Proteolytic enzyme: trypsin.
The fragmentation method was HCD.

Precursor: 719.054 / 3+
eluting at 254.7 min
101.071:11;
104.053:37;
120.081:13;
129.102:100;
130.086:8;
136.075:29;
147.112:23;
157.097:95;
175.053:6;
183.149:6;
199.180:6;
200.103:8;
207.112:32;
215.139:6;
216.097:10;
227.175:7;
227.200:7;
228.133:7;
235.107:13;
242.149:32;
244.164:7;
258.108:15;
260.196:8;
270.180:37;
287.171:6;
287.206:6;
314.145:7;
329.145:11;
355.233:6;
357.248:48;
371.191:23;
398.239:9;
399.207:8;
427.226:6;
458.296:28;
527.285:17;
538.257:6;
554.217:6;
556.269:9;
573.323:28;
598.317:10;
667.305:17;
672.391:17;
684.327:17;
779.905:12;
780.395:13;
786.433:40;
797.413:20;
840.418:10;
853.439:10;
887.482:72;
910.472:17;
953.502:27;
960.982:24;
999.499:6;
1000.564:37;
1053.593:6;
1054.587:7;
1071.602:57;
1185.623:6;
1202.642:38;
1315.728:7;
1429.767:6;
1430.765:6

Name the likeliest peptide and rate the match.
1. [Carbamyl]-ILQEAQNLMALTNVDTPLK, near certain

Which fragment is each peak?
147.112 is y1+ | 260.196 is y2+ | 357.248 is y3+ | 458.296 is y4+ | 573.323 is y5+ | 672.391 is y6+ | 786.433 is y7+ | 887.482 is y8+ | 1000.564 is y9+ | 1071.602 is y10+ | 1202.642 is y11+ | 1315.728 is y12+ | 1429.767 is y13+ | 157.097 is b1+ | 270.180 is b2+ | 398.239 is b3+ | 527.285 is b4+ | 598.317 is b5+ | 840.418 is b7+ | 953.502 is b8+ | 130.086 is y1-NH3+ | 1053.593 is y10-H2O+ | 1185.623 is y11-NH3+ | 129.102 is a1+ | 200.103 is int. AQ | 215.139 is int. LT | 216.097 is int. TN | 228.133 is int. NL | 242.149 is int. LQ | 258.108 is int. QE | 314.145 is int. AQN | 329.145 is int. QEA | 371.191 is int. LQE | 427.226 is int. AQNL | 101.071 is imm. Q | 104.053 is imm. M | 1430.765 is y13+ isotope

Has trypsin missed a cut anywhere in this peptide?
None were missed.

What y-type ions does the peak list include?
y1, y2, y3, y4, y5, y6, y7, y8, y9, y10, y11, y12 and y13.